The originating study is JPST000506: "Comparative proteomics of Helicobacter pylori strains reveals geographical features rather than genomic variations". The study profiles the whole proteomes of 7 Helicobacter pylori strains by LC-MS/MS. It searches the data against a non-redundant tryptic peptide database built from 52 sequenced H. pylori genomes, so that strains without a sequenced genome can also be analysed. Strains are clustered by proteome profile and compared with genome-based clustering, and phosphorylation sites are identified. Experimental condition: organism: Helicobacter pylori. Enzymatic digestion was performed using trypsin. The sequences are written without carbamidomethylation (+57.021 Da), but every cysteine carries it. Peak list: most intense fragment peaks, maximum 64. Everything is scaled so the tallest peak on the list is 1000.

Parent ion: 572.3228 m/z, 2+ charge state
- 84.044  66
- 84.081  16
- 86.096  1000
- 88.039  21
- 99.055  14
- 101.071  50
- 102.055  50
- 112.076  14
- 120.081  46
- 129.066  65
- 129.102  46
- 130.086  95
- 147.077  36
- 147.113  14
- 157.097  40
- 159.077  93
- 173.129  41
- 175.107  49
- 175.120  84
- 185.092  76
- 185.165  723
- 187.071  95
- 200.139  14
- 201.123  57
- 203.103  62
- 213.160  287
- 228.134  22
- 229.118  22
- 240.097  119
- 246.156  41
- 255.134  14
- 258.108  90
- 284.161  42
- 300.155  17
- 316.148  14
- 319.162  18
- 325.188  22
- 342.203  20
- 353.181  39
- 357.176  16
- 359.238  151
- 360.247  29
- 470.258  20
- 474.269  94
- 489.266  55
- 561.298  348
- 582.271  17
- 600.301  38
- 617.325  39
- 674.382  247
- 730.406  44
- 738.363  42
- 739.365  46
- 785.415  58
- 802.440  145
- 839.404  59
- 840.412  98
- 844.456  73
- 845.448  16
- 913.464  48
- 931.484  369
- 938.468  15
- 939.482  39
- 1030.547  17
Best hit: LVEQISDLAR
How sure: 0.99
Other possibilities: none
Formula: C49H86N14O17 | Mass error: +1.3 ppm | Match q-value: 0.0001 | Protein: DNA gyrase subunit A (gyrA, P48370) | Protein positions: 275-284 | Taxon: Helicobacter pylori | Order taken from the database: none
Fragment ions: immonium E-H2O at 84.04, immonium L/I at 86.10, immonium D at 88.04, immonium Q at 101.07, immonium E at 102.06, internal IS-CO at 173.13, y1 at 175.12, a2 at 185.17, internal IS at 201.12, b2 at 213.16, internal VE at 229.12, internal EQ-H2O at 240.10, y2 at 246.16, internal EQ at 258.11, internal DLA at 300.16, internal ISD at 316.15, b3 at 342.20, internal VEQ at 357.18, y3 at 359.24, b4 at 470.26, y4 at 474.27, y5 at 561.30, y6 at 674.38, y7 at 802.44, y8-H2O at 913.46, y8 at 931.48, y9 at 1030.55